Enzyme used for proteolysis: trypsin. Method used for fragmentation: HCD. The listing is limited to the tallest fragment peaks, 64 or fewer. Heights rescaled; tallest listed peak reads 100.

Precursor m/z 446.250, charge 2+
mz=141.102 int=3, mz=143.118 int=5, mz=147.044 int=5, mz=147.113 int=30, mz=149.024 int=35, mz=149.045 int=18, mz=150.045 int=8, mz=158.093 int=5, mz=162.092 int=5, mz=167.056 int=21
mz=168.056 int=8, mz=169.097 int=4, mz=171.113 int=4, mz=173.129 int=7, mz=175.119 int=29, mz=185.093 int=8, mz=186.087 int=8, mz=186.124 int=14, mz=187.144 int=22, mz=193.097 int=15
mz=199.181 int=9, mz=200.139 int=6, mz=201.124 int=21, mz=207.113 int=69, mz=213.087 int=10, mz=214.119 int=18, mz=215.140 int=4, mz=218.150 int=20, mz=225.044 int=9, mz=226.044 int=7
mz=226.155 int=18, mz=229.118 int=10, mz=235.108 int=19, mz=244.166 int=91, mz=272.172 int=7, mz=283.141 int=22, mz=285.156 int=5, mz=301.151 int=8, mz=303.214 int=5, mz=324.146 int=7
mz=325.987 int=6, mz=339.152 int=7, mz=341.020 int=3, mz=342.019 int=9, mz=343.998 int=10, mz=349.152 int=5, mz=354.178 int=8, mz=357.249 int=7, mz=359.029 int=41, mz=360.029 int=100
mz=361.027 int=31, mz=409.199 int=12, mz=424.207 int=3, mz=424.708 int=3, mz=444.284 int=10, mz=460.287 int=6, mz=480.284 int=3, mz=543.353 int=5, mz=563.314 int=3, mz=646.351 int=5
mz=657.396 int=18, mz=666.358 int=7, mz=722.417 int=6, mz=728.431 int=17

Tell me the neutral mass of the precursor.
With 1.00728 as the proton mass, (m/z − 1.00728) × 2 = 890.485 Da.

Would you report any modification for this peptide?
No.

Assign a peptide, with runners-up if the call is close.
  YANVSLPK, very strong

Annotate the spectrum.
y(1) (147.113), y(2) (244.166), y(3) (357.249), y(4) (444.284), y(5) (543.353), y(6) (657.396), y(7) (728.431), b(2) (235.108), b(3) (349.152), y(2)-18 (226.155), a(2) (207.113), int NVS-18 (283.141), int ANV (285.156), int NVS (301.151)

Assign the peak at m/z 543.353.
m/z 543.353 is due to y(5), that is, the last 5 residues (VSLPK), charge 1+.

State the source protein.
Serpin family A member 1 (SERPINA1, A0A5F5PRE7), residues 310 to 317.